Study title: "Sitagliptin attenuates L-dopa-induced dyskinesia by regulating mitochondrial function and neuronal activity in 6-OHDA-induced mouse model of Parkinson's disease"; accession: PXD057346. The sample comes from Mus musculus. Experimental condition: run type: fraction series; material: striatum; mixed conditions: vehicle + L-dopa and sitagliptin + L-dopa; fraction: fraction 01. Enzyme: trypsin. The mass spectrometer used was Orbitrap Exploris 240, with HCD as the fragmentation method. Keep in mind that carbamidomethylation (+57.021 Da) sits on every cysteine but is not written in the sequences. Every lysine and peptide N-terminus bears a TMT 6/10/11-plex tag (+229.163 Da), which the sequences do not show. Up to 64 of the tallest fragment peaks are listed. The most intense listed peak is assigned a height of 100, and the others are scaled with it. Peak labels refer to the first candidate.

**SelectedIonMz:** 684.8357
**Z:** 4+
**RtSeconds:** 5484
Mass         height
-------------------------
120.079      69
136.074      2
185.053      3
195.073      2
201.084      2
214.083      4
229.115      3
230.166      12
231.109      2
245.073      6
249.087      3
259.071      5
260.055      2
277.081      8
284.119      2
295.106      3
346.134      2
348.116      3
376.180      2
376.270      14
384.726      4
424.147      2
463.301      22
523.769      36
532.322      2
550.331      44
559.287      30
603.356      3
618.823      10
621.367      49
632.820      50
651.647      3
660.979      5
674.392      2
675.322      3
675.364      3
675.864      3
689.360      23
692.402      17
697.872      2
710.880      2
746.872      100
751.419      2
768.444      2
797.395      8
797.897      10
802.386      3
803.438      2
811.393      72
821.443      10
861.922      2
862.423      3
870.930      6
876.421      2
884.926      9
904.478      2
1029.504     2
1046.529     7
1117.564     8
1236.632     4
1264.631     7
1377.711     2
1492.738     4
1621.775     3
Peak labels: 746.872 is b(11)^2+; 811.393 is b(12)^2+; 120.079 is imm. F; 632.820 is b(9)^2+; 621.367 is y(4); 550.331 is y(3); 523.769 is b(7)^2+; 559.287 is b(8)^2+; 689.360 is b(10)^2+; 463.301 is y(2); 692.402 is y(5); 376.270 is y(1); 230.166 is intact tag; 821.443 is y(6); 884.926 is b(13)^2+; 277.081 is M[+15.9949]E internal; 1117.564 is b(8); 1046.529 is b(7); 1264.631 is b(9); 245.073 is DE internal; 259.071 is M[+15.9949]E-H2O internal; 384.726 is b(5)^2+; 1236.632 is a(9); 1492.738 is b(11); 603.356 is y(4)-H2O; 229.115 is LD internal; 348.116 is M[+15.9949]EA internal; 249.087 is M[+15.9949]E-CO internal; 1621.775 is b(12); 295.106 is FM[+15.9949] internal; 802.386 is b(12)-H2O^2+; 803.438 is y(6)-H2O; 424.147 is EFM[+15.9949] internal; 751.419 is b(5)-NH3; 532.322 is y(3)-H2O; 136.074 is imm. Y; 904.478 is y(7)-CH4SO; 1029.504 is b(7)-NH3; 376.180 is FLD internal; 768.444 is b(5); 674.392 is y(5)-H2O; 1377.711 is b(10); 876.421 is b(13)-NH3^2+; 201.084 is EA internal; 284.119 is GPE internal
Top hit: VRGPEYDAFLDEFM[+15.9949]EAASSK [0.99]
Modified residues: oxidation on M14
Molecular formula: C116[13C]8H188N26[15N]2O39S
Precursor error: -13.9 ppm
Intensity explained: 90%
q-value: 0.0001
From protein: NADP-dependent malic enzyme (Me1, P06801)
Location: 216-235
Organism: Mus musculus